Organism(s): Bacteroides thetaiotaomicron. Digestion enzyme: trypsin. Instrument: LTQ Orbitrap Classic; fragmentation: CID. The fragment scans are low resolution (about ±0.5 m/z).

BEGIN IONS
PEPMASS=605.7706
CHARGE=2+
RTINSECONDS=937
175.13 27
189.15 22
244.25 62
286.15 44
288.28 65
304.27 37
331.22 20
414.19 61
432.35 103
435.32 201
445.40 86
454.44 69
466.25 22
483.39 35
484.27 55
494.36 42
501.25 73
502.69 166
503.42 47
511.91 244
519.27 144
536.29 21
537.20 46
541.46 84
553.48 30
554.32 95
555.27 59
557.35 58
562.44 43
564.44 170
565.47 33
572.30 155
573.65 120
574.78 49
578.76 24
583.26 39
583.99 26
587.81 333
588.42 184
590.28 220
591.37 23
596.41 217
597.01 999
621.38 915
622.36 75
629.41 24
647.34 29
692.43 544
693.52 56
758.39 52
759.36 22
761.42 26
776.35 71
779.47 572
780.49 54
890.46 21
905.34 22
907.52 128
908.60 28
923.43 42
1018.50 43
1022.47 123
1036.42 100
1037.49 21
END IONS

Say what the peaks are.
175.13: y1 +R; 288.28: y2 +L; 435.32: y3 +M[+15.9949]; 564.44: y4 +E; 621.38: y5 +G; 692.43: y6 +A; 779.47: y7 +S; 907.52: y8 +Q; 1022.47: y9 +D; 511.91: y9²⁺; 189.15: b2 +ST; 304.27: b3 +D; 432.35: b4 +Q; 519.27: b5 +S; 590.28: b6 +A; 647.34: b7 +G; 776.35: b8 +E; 923.43: b9 +M[+15.9949]; 1036.42: b10 +L; 761.42: y7-H2O; 890.46: y8-NH3; 445.40: y8-H2O²⁺; 286.15: b3-H2O; 414.19: b4-H2O; 501.25: b5-H2O; 572.30: b6-H2O; 629.41: b7-H2O; 758.39: b8-H2O; 905.34: b9-H2O; 1018.50: b10-H2O; 597.01: precursor-H2O²⁺; 565.47: y4 M+1; 591.37: b6 M+1; 622.36: y5 M+1; 693.52: y6 M+1; 780.49: y7 M+1; 908.60: y8 M+1; 1037.49: b10 M+1

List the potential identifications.
STDQSAGEM[+15.9949]LR
Reliability: almost certain

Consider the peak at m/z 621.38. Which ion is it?
The signal at m/z 621.38 corresponds to y5, namely the last 5 residues (GEMLR), charge 1+.

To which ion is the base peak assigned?
m/z 597.01 is identified as precursor-H2O²⁺, representing the whole peptide after loss of water.

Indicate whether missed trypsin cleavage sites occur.
The peptide contains none.

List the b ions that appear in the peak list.
b2, b3, b4, b5, b6, b7, b8, b9 and b10.